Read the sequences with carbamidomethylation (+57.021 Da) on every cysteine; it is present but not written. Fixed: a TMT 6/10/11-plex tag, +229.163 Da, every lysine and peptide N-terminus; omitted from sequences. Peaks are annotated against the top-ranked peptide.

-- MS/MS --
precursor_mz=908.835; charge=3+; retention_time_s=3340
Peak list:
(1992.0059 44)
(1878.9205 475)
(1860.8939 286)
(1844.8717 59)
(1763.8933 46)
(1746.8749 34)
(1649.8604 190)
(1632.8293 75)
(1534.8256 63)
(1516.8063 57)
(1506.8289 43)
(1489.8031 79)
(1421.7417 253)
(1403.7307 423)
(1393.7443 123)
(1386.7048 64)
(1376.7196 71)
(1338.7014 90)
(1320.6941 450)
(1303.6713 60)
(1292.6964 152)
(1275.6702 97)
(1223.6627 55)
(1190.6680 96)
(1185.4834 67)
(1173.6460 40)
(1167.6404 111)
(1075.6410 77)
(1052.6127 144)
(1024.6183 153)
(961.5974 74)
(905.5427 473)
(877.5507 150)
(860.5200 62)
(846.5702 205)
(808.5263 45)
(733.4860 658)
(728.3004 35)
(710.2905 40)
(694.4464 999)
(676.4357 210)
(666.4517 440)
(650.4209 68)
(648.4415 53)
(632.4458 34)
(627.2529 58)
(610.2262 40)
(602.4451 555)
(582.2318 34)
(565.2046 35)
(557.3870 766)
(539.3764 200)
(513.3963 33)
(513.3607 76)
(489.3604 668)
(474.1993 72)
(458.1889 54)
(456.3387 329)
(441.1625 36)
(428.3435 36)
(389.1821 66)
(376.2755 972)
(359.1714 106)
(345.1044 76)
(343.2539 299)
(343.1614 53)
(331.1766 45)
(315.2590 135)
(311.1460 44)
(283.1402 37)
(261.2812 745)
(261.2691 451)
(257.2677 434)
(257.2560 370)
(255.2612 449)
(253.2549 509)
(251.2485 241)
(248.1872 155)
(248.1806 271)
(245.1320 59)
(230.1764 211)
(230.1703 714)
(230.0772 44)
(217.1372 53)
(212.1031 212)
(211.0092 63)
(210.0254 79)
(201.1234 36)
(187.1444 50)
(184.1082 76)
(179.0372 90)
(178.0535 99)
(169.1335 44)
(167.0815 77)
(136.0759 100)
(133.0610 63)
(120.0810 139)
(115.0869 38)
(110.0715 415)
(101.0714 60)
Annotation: {"y1": 376.2755, "y2": 489.3604, "y3": 602.4451, "y4": 733.4860, "y5": 846.5702, "y6": 961.5974, "y7": 1075.6410, "y8": 1190.6680, "b1": 343.2539, "b2": 456.3387, "b3": 557.3870, "b4": 694.4464, "b6": 905.5427, "b7": 1052.6127, "b10": 1320.6941, "b11": 1421.7417, "b12": 1534.8256, "b13": 1649.8604, "b14": 1763.8933, "b15": 1878.9205, "b16": 1992.0059, "y8-NH3": 1173.6460, "b3-H2O": 539.3764, "b4-H2O": 676.4357, "b10-NH3": 1303.6713, "b11-H2O": 1403.7307, "b12-H2O": 1516.8063, "b13-NH3": 1632.8293, "b14-NH3": 1746.8749, "a1": 315.2590, "a2": 428.3435, "a4": 666.4517, "a6": 877.5507, "a7": 1024.6183, "a10": 1292.6964, "a11": 1393.7443, "a12": 1506.8289, "int PN-CO": 184.1082, "int PN": 212.1031, "int IM-CO": 217.1372, "int DN": 230.0772, "int IM": 245.1320, "int LDN": 343.1614, "int DND": 345.1044, "int PNF": 359.1714, "int LDND": 458.1889, "int NDIM": 474.1993, "int PNFNGN(-nh3)": 627.2529, "H immonium": 110.0715, "F immonium": 120.0810, "tag ion": 230.1703}
First choice: IITHPNFNGN(-nh3)TLDNDIMLIK
Match confidence: 0.55
Could also be: IITHPNFN(-nh3)GNTLDNDIMLIK, 0.15
The site of the modification is ambiguous.
Measured neutral mass: 2723.483 Da

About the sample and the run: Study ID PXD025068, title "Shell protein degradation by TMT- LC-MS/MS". Sample organism: Spondylus gaederopus. Sample details: material: shell powder; extract: intracrystalline proteins, acid-soluble and acid-insoluble matrix combined; treatment: artificial ageing by heating at 110 °C; tmt channels: heating times 0, 1, 2, 4, 8, 16, 24, 48, 96, 240 h plus blank. Digestion was done with trypsin. Mass spectrometer: Q Exactive HF.